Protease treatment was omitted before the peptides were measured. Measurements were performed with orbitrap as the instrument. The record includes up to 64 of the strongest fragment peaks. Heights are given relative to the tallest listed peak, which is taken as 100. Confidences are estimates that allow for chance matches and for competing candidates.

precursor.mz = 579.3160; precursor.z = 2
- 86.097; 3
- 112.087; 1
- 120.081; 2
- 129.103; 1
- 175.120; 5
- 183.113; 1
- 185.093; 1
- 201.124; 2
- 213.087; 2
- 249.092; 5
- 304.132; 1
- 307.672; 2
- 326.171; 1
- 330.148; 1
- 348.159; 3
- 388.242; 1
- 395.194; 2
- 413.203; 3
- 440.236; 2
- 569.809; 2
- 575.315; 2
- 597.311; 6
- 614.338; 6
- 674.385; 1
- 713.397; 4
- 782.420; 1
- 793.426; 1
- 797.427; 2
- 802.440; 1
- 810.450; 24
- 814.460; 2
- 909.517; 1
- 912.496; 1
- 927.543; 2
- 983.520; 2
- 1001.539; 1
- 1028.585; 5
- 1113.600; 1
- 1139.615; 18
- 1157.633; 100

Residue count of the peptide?
It contains 10 residues.

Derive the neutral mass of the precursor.
It comes to 1156.617 Da, via (m/z − 1.00728) × 2.

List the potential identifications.
- ETLSLPEGRR: 99%

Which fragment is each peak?
precursor = 1157.633 | y5 = 614.338 | y5-NH3 = 597.311 | y1 = 175.120 | y9 = 1028.585 | imm. L/I = 86.097 | b4-H2O = 413.203 | y8 = 927.543 | y7-NH3 = 797.427 | y7 = 814.460 | b2-H2O = 213.087 | y5(2+) = 307.672 | b9 = 983.520 | b3-H2O = 326.171 | y3 = 388.242 | imm. R-NH3 = 112.087